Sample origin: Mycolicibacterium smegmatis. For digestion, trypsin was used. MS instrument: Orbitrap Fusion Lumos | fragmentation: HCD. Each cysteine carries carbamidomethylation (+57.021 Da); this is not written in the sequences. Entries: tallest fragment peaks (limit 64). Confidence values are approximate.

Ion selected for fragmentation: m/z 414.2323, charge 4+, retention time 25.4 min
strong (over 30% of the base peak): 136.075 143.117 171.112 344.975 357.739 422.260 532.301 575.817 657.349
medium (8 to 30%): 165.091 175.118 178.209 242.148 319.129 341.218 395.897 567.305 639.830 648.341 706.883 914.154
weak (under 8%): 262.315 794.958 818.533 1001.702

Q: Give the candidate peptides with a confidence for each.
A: VAAVYSGYEALKARR
Estimated probability: 0.99

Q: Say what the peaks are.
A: 136.08 Y immonium; 143.12 a2; 171.11 b2; 175.12 y1; 242.15 b3; 341.22 b4; 357.74 y6 2+; 422.26 y7 2+; 532.30 y9 2+; 567.31 y10-NH3 2+; 575.82 y10 2+; 657.35 y11 2+; 706.88 y12 2+

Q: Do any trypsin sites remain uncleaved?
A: 2 skipped, after K12 and R14.

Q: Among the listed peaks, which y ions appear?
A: y1, y6, y7, y9, y10, y11 and y12.

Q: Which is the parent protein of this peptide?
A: ATP-dependent DNA helicase UvrD2 (MSMEG_1952, A0QTT0), residues 191 to 205; it is shared, with other genes numbering 1.

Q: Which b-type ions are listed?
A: b2, b3 and b4.